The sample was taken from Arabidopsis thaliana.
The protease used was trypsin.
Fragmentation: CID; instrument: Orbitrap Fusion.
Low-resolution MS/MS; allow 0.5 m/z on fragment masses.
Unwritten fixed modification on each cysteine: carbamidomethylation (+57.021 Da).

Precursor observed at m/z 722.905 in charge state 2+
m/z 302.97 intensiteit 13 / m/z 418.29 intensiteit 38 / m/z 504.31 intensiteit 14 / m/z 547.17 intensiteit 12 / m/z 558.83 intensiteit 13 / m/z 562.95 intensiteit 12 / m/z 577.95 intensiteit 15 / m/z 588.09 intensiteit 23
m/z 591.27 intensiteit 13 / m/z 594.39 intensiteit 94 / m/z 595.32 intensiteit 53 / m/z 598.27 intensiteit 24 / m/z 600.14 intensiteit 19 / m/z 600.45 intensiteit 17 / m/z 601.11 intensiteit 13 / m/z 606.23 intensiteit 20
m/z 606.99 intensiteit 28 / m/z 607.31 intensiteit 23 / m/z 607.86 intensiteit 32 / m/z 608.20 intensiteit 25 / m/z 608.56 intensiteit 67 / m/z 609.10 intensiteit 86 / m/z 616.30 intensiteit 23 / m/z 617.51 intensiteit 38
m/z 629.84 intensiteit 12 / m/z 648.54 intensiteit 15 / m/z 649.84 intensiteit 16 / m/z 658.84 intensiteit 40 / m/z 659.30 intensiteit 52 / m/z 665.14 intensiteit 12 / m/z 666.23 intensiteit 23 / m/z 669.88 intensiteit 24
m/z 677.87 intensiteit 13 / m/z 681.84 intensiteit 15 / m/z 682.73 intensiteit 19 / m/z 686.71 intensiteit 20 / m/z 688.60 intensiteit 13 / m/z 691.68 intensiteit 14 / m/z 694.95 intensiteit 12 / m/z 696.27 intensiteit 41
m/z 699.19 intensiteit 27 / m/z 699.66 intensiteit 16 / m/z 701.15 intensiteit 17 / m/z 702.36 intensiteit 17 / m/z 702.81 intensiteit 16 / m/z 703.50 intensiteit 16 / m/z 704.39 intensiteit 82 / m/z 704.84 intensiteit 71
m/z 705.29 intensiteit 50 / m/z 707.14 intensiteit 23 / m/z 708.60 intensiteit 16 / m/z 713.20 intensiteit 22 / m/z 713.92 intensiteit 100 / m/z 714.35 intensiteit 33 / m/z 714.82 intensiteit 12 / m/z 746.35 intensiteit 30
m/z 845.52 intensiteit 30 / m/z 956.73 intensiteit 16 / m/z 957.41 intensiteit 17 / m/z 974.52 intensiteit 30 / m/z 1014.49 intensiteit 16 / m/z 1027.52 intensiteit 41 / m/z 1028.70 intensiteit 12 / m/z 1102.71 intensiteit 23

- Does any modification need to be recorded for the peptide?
  None to report.

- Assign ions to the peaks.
  418.29 y4; 600.14 b5; 617.51 y6; 713.92 parent-H2O^2+; 746.35 y7; 845.52 y8; 956.73 b8; 974.52 y9; 1027.52 b9; 1028.70 b9 M+1; 1102.71 y10

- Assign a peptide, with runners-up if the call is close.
  TLQKEVEKAPSSK, 99%

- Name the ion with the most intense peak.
  The peak at m/z 713.92 is assigned to parent-H2O^2+, which represents the whole peptide after loss of water.

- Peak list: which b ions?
  b5, b8 and b9.